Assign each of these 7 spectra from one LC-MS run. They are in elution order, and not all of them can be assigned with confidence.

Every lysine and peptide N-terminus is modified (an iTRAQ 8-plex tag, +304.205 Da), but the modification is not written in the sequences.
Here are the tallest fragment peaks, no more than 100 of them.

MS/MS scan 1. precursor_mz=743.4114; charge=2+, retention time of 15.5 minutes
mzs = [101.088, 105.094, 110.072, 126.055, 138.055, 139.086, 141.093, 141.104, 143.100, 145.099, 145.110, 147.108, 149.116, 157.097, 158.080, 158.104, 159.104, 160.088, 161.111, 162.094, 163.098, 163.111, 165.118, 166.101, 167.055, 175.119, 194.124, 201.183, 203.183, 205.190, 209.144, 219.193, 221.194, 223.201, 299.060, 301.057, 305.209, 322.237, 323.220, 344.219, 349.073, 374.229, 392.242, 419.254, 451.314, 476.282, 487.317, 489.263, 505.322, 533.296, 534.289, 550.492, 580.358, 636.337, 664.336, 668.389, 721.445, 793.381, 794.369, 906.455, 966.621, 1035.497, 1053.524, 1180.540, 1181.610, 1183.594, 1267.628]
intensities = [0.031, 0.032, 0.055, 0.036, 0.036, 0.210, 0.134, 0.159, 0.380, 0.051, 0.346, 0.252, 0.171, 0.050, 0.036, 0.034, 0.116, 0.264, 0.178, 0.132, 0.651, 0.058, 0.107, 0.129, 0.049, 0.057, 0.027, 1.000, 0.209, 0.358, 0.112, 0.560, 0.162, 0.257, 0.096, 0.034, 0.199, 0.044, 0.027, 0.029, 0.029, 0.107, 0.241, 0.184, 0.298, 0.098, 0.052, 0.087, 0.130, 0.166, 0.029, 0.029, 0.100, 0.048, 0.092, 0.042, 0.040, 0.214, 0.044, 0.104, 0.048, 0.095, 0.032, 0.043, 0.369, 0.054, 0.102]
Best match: NNMEIEK (fairly confident)
Annotation: y1 451.314 | y2 580.358 | y6++ 534.289 | b1 419.254 | b2 533.296 | b3 664.336 | b4 793.381 | b5 906.455 | b6 1035.497 | a3 636.337 | tag ion 305.209

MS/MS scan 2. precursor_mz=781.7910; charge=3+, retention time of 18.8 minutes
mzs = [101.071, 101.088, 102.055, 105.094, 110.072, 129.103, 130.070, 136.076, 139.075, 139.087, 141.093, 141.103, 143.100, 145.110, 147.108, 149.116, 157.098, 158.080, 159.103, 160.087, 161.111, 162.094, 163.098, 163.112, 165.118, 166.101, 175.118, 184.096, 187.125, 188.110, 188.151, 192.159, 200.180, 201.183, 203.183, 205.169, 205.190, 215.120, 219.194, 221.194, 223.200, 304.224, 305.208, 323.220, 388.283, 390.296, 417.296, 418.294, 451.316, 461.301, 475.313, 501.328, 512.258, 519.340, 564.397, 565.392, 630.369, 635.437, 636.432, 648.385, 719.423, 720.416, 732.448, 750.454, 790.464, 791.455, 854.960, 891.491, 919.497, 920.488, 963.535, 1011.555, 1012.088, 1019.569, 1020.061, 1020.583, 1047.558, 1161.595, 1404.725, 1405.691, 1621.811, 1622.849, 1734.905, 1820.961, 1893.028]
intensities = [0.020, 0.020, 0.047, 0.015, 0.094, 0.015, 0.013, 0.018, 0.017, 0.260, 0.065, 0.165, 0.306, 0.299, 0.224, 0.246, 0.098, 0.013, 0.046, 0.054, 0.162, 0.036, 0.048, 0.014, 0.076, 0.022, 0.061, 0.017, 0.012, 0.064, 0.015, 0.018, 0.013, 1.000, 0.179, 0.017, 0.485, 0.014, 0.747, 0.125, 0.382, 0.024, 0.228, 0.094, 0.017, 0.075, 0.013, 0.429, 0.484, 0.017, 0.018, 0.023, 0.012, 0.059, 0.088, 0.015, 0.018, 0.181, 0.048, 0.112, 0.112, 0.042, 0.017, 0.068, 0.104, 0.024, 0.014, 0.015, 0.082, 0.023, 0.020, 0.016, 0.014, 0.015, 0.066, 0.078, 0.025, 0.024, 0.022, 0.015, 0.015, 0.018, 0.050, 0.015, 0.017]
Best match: LTEAAEQNKDAIK (confident)
Annotation: y1 451.316 | y2 564.397 | y3 635.437 | y4 750.454 | y12++ 963.535 | b1 418.294 | b2 519.340 | b3 648.385 | b4 719.423 | b5 790.464 | b6 919.497 | b7 1047.558 | b8 1161.595 | b10++ 854.960 | b12 1893.028 | y4-H2O 732.448 | b2-H2O 501.328 | b3-H2O 630.369 | a1 390.296 | immonium Q 101.071 | immonium E 102.055 | tag ion 305.208

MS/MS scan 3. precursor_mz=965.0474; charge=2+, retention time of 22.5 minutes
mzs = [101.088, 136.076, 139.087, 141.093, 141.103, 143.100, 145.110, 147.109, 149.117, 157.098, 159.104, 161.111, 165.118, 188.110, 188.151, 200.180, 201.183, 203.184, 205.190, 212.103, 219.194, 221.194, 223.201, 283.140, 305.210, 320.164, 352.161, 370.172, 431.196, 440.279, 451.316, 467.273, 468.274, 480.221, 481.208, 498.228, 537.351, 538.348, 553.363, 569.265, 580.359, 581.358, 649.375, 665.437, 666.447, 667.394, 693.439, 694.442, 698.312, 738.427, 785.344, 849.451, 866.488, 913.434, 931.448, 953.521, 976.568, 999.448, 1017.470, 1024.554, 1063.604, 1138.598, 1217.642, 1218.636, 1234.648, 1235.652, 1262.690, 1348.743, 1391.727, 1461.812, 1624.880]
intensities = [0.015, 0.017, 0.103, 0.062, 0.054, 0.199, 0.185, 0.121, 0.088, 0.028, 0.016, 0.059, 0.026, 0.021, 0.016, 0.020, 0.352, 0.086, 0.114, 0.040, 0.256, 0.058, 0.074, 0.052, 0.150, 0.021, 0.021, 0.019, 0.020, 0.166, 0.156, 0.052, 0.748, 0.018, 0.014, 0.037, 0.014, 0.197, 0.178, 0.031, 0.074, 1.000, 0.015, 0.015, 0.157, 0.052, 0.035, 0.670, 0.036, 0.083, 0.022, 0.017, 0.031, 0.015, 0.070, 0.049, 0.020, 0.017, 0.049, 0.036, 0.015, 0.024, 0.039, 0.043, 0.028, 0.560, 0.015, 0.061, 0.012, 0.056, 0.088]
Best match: YLIPNASQAESK (confident)
Annotation: y1 451.316 | y2 538.348 | y3 667.394 | y4 738.427 | y5 866.488 | y6 953.521 | y7 1024.554 | y8 1138.598 | y9 1235.652 | y10 1348.743 | y11 1461.812 | b1 468.274 | b2 581.358 | b3 694.442 | b6 976.568 | b7 1063.604 | b9 1262.690 | b10 1391.727 | y3-H2O 649.375 | y5-NH3 849.451 | y9-H2O 1217.642 | y9-NH3 1218.636 | a1 440.279 | a2 553.363 | a3 666.447 | internal PN 212.103 | internal PNA 283.140 | internal PNAS 370.172 | internal PNASQ 498.228 | internal PNASQA 569.265 | immonium Y 136.076 | tag ion 305.210

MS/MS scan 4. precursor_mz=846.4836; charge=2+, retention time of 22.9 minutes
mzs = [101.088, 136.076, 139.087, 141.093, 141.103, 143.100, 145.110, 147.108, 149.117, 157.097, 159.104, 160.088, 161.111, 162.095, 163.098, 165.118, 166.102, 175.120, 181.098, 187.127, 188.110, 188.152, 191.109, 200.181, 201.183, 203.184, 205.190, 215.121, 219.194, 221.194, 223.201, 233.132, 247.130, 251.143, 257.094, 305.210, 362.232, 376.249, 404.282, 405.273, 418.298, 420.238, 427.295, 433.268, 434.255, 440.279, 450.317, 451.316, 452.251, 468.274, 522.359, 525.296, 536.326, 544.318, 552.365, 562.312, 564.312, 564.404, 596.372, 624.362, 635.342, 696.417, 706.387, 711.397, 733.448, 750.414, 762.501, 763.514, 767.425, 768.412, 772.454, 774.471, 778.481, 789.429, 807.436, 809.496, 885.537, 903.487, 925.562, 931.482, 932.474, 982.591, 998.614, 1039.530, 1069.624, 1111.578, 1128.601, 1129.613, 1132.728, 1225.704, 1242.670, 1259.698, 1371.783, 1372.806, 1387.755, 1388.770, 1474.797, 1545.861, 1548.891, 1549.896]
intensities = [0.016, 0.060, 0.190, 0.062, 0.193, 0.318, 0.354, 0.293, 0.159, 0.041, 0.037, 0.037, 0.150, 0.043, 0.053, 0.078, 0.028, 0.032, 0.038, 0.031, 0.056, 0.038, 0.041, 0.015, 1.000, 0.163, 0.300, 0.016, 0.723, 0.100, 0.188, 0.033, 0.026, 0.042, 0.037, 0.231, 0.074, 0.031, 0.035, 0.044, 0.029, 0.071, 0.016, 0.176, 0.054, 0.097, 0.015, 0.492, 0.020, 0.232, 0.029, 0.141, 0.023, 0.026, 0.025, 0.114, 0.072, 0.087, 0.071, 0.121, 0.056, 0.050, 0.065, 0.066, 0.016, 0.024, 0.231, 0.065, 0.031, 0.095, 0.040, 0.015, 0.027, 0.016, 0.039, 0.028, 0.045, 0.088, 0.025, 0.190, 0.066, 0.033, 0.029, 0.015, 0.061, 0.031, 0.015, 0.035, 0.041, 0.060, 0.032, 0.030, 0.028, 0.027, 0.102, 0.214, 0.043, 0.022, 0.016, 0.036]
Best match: GAMAATYSALK (fairly confident)
Annotation: y1 451.316 | y2 564.404 | y5 885.537 | y9 1259.698 | b1 362.232 | b2 433.268 | b3 564.312 | b4 635.342 | b5 706.387 | b6 807.436 | y9-NH3 1242.670 | b6-H2O 789.429 | b8-H2O 1039.530 | a2 405.273 | a3 536.326 | immonium Y 136.076 | tag ion 305.210
Probably co-isolated: YGVSGYPTLK, charge 2, m/z 846.99; its peaks: b2 525.296 | b3 624.362 | b4 711.397 | y4 762.501 | y5 925.562 | b6 931.482 | y6 982.591 | y7 1069.624 | y9 1225.704

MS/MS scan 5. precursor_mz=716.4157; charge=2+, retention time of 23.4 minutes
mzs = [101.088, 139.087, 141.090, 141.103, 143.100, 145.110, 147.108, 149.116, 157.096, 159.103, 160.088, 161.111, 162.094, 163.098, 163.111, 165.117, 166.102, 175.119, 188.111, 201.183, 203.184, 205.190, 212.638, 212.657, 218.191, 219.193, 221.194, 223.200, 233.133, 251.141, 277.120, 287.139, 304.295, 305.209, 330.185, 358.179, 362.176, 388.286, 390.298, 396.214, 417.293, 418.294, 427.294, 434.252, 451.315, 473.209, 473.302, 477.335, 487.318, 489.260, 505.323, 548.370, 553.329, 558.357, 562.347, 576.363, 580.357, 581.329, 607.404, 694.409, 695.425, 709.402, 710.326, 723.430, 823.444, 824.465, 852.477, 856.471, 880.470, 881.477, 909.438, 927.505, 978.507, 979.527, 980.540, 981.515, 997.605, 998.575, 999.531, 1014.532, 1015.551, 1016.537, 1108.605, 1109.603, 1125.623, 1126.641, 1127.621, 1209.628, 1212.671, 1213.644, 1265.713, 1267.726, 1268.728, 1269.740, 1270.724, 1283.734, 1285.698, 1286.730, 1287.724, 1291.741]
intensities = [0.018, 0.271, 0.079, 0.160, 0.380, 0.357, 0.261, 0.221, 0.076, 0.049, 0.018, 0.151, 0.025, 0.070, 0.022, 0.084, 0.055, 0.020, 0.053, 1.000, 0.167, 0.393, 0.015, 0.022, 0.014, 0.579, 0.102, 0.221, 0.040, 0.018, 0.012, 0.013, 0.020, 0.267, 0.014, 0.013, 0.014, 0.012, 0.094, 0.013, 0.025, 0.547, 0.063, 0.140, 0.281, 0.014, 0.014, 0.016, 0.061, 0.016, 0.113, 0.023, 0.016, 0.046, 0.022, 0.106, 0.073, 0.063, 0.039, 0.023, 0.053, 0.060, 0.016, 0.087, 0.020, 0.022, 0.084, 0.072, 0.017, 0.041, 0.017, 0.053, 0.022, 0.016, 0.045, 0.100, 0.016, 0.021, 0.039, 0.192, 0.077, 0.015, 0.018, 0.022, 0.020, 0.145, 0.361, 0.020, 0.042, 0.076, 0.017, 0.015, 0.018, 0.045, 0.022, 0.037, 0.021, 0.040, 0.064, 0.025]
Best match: LSAFEEK (leaning)
Annotation: y1 451.315 | y2 580.357 | y3 709.402 | y4 856.471 | y5 927.505 | y6 1014.532 | b1 418.294 | b2 505.323 | b3 576.363 | b4 723.430 | b5 852.477 | b6 981.515 | y2-H2O 562.347 | b2-H2O 487.318 | b3-H2O 558.357 | a1 390.298 | a2 477.335 | a3 548.370 | tag ion 305.209
Probably co-isolated: EFLEGVK, charge 2, m/z 715.43; its peaks: y3 607.404 | b3 694.409 | b4 823.444 | b5 880.470

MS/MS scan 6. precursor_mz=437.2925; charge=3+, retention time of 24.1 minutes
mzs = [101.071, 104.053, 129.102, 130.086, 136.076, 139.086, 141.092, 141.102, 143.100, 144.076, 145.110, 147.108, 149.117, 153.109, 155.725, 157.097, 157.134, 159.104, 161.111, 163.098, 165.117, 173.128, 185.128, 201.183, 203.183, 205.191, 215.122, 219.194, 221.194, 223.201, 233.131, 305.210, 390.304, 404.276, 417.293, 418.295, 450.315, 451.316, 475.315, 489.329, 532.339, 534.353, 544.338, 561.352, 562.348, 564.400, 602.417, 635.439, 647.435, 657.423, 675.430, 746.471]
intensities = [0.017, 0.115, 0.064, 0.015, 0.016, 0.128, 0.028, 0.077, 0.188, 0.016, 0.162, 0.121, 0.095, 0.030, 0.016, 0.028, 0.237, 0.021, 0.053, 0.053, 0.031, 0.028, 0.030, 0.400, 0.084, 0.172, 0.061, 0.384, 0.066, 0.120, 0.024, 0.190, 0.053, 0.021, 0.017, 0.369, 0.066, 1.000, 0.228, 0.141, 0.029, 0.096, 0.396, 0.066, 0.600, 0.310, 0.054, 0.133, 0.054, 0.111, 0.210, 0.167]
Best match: LGSIAIK (confident)
Annotation: y1 451.316 | y2 564.400 | y3 635.439 | b1 418.295 | b2 475.315 | b3 562.348 | b4 675.430 | b5 746.471 | b3-H2O 544.338 | b4-H2O 657.423 | a1 390.304 | a3 534.353 | a4 647.435 | internal IA-CO 157.134 | internal IA 185.128 | tag ion 305.210

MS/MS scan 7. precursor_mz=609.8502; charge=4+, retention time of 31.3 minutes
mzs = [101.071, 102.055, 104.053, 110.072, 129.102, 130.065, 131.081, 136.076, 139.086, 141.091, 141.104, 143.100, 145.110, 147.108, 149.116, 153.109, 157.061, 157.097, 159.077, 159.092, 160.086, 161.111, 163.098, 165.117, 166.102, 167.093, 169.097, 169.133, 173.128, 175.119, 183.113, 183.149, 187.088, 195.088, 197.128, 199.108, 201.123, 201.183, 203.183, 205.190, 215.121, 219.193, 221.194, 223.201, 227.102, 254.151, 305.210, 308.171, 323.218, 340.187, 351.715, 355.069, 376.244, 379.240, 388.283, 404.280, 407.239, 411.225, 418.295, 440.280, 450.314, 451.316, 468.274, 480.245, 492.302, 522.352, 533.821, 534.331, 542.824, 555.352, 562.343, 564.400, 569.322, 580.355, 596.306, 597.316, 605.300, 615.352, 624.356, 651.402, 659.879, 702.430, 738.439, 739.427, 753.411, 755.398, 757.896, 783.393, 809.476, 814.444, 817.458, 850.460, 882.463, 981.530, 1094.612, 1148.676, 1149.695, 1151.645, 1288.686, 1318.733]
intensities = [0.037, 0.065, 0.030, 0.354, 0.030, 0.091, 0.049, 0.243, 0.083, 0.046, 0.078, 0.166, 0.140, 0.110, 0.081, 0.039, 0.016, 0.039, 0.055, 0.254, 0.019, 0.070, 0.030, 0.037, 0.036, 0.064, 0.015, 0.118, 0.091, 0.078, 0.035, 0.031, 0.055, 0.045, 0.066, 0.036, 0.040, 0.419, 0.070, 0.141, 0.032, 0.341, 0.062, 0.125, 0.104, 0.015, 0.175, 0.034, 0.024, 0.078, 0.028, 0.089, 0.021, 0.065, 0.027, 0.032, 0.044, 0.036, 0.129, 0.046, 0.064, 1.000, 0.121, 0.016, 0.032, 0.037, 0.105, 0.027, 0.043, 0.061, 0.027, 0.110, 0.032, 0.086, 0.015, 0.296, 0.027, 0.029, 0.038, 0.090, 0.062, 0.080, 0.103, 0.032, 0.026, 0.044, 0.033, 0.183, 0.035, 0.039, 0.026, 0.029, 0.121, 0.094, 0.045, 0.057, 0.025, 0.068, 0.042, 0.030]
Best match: YEWVVIGHPELASSIK (confident)
Annotation: y1 451.316 | y2 564.400 | y8 1148.676 | b1 468.274 | b2 597.316 | b3 783.393 | b4 882.463 | b5 981.530 | b6 1094.612 | b7 1151.645 | b8 1288.686 | b10++ 757.896 | b11++ 814.444 | a1 440.280 | a2 569.322 | a3 755.398 | internal IGH 308.171 | internal PEL 340.187 | internal VIGH 407.239 | internal PELA 411.225 | immonium E 102.055 | immonium H 110.072 | immonium Y 136.076 | immonium W 159.092 | tag ion 305.210

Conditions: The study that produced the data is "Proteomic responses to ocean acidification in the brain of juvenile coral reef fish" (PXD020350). The sample material stems from Acanthochromis polyacanthus. Sample conditions: material: whole brain; time: juvenile, 5 weeks old; extract: protein, tryptic peptides, SCX fractionated; mixed channels: control and elevated CO2 (short-term, long-term, inter-generational) for sensitive and tolerant parental phenotypes. The proteins were cleaved with trypsin. Recorded on Q Exactive HF.